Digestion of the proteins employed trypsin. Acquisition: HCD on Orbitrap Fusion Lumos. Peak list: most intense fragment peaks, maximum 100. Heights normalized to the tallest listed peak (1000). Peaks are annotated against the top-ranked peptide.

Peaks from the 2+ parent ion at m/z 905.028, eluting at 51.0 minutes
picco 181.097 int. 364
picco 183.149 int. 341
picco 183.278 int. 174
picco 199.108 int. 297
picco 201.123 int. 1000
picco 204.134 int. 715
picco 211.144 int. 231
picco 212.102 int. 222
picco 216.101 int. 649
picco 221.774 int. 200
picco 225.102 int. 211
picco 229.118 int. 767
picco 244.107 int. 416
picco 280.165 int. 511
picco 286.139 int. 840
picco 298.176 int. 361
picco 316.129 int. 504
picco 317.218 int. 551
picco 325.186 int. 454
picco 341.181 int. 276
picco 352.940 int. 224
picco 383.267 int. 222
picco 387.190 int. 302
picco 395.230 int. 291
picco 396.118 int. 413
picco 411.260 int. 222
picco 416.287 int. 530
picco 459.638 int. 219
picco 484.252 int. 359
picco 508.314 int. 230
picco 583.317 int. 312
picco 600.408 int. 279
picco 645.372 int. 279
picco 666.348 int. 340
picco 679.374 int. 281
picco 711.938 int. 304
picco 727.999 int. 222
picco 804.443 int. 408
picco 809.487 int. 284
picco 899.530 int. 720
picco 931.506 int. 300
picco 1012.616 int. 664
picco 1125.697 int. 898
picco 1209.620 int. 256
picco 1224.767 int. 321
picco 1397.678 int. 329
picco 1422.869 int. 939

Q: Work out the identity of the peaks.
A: 204.134 (y2 +GK), 317.218 (y3 +I), 416.287 (y4 +V), 600.408 (y6 +AI), 899.530 (y9 +NNA), 1012.616 (y10 +I), 1125.697 (y11 +L), 1224.767 (y12 +V), 1422.869 (y14 +PT), 711.938 (y14^2+), 229.118 (b2 +DL), 286.139 (b3 +G), 387.190 (b4 +T), 666.348 (b7-H2O), 201.123 (a2), 181.097 (int TP-H2O), 199.108 (int TP), 280.165 (int PTV-H2O), 298.176 (int PTV), 383.267 (int IVIG), 411.260 (int PTVL)

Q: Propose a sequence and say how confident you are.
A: DLGTPTVLINNAAIVIGK, 99%